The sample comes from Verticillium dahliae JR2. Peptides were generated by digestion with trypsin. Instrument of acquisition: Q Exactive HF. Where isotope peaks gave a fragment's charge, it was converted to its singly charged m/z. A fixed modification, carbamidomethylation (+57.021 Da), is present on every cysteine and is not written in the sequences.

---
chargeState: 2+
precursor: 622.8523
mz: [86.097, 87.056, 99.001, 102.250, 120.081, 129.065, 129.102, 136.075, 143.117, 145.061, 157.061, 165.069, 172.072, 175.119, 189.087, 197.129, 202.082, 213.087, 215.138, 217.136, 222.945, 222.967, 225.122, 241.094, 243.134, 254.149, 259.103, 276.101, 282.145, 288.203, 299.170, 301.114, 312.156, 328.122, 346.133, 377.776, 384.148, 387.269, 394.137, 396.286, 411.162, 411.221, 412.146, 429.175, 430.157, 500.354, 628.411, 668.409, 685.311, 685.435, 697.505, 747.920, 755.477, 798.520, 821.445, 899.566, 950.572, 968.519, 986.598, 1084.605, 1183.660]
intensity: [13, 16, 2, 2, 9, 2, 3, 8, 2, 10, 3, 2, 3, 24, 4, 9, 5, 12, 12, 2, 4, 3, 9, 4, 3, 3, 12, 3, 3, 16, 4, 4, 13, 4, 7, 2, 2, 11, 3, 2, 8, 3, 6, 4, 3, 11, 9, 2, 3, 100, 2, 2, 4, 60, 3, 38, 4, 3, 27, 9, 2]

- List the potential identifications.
  1. SGNSTLGQLVLR (99%)

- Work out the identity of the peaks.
  175.12 -> y1 | 288.20 -> y2 | 387.27 -> y3 | 500.35 -> y4 | 628.41 -> y5 | 685.44 -> y6 | 798.52 -> y7 | 899.57 -> y8 | 986.60 -> y9 | 145.06 -> b2 | 259.10 -> b3 | 346.13 -> b4 | 668.41 -> y6-NH3 | 241.09 -> b3-H2O | 328.12 -> b4-H2O | 429.18 -> b5-H2O | 430.16 -> b5-NH3 | 172.07 -> int. GN | 189.09 -> int. ST | 197.13 -> int. TL-H2O | 202.08 -> int. NS | 215.14 -> int. TL | 299.17 -> int. LGQ | 86.10 -> immonium L/I | 87.06 -> immonium N